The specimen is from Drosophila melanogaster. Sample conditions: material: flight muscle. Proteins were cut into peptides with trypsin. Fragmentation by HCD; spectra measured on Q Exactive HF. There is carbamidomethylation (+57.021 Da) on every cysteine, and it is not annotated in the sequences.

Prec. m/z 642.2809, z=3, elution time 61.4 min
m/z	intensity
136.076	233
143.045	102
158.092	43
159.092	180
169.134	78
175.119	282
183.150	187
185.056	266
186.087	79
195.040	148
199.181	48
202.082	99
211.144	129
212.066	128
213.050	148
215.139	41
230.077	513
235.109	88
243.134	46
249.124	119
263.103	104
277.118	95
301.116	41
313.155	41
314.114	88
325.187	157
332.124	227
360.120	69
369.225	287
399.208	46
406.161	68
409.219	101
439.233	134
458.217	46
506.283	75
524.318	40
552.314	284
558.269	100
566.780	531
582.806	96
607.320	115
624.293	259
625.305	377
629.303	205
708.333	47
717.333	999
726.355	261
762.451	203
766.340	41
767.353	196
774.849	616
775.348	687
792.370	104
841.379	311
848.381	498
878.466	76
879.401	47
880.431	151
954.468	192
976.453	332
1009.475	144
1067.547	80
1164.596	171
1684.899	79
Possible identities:
1. DNFDWDRPSYGYFSR (almost certain)
Modifications: none; Calculated mass: 1923.8176 Da; Precursor mass error: +1.7 ppm; Matched intensity: 55%; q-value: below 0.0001; Observed mass: 1923.821 Da; Stretches of unproven order: D1-N2, G11-Y12, F13-S14
Peak annotations: 136.076 is imm Y; 158.092 is y1-NH3; 159.092 is imm W; 175.119 is y1; 202.082 is a2; 212.066 is b2-H2O; 213.050 is b2-NH3; 230.077 is b2; 235.109 is int(FS); 263.103 is int(FD); 360.120 is b3-NH3; 409.219 is y3; 458.217 is int(WDR); 558.269 is y9-NH3++; 566.780 is y9++; 624.293 is y10++; 629.303 is y5; 708.333 is y11-H2O++; 717.333 is y11++; 766.340 is y12-NH3++; 774.849 is y12++; 775.348 is y6-NH3; 792.370 is y6; 848.381 is y13++; 879.401 is y7; 976.453 is y8